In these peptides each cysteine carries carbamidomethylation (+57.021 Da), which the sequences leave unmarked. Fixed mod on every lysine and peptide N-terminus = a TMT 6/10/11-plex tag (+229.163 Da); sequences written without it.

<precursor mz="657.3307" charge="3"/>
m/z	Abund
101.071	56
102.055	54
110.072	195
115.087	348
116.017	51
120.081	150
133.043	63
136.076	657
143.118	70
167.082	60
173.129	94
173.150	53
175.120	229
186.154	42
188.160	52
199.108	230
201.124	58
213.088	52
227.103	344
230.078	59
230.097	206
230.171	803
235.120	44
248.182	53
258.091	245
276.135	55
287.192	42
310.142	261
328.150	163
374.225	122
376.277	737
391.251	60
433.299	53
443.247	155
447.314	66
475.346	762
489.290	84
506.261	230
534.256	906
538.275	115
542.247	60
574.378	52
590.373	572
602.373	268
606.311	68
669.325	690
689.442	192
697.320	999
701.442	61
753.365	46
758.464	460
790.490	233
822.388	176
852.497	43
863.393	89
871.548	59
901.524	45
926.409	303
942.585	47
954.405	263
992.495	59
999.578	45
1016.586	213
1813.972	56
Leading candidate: GSCYPCPETVDVK
Match probability: 0.99
Chemical formula: C79[13C]8H138N18[15N]2O27S2
Theoretical neutral mass: 1968.9691 Da
Precursor mass error: +0.6 ppm
Bonds covered: 10 of 12
Species: Homo sapiens
Order not fixed by the main ion series: P5-C6, P7-E8
Fragment assignments: y(1)+ 376.277 | y(2)+ 475.346 | y(3)+ 590.373 | y(4)+ 689.442 | y(5)+ 790.490 | y(7)+ 1016.586 | b(1)+ 287.192 | b(2)+ 374.225 | b(3)+ 534.256 | b(4)+ 697.320 | b(6)+ 954.405 | y(6)-H2O+ 901.524 | a(3)+ 506.261 | a(4)+ 669.325 | a(6)+ 926.409 | internal-TV-CO 173.129 | internal-PE-CO 199.108 | internal-TV 201.124 | internal-PE 227.103 | internal-PC-CO 230.097 | internal-PC 258.091 | internal-PET-H2O 310.142 | internal-PET 328.150 | internal-PETVD 542.247 | Imm-E 102.055 | Imm-C(cam) 133.043 | Imm-Y 136.076 | intact tag 230.171

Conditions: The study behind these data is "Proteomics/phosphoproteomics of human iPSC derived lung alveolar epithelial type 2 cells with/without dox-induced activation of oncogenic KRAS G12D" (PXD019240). Derived from Homo sapiens. Recorded for this sample: strain: iPSC line with NKX2-1 GFP and SFTPC tdTomato reporters; material: iPSC-derived alveolar epithelial type 2 cells; genotype: doxycycline-inducible KRAS G12D in AAVS1; extract: whole proteome; tmt mix: doxycycline vs vehicle. Protease: trypsin. Acquired on Q Exactive HF-X. Fragments with a clear isotope pattern were recalculated as singly charged ions.